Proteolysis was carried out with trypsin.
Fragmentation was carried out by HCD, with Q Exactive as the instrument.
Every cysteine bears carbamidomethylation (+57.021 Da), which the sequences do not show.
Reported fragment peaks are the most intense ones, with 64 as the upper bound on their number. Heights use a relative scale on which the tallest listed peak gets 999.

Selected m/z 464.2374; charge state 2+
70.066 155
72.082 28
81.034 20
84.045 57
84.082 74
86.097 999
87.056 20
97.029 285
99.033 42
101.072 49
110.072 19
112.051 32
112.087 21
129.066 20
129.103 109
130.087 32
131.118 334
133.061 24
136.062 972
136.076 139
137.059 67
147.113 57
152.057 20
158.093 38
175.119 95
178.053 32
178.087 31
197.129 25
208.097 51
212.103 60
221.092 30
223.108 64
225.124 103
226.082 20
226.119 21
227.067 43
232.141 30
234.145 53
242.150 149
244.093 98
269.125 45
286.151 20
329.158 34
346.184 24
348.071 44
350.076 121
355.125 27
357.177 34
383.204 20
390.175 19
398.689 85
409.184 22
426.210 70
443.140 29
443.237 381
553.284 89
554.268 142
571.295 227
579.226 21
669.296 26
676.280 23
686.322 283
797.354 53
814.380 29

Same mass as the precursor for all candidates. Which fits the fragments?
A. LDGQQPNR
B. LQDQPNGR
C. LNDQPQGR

B, peptide LQDQPNGR. A count of matched b and y ions gives 2 for A, 10 for B and 3 for C.

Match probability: 99%
Assignments:
  70.066 imm. P
  84.045 imm. Q-NH3
  86.097 imm. L/I
  87.056 imm. N
  101.072 imm. Q
  112.087 imm. R-NH3
  158.093 y1-NH3
  175.119 y1
  212.103 internal PN
  225.124 b2-NH3
  226.119 internal QP
  232.141 y2
  242.150 b2
  244.093 internal QD
  269.125 internal PNG
  286.151 y5^2+
  329.158 y3-NH3
  346.184 y3
  357.177 b3
  398.689 y7-H2O^2+
  426.210 y4-NH3
  443.237 y4
  554.268 y5-NH3
  571.295 y5
  669.296 y6-NH3
  686.322 y6
  797.354 y7-NH3
  814.380 y7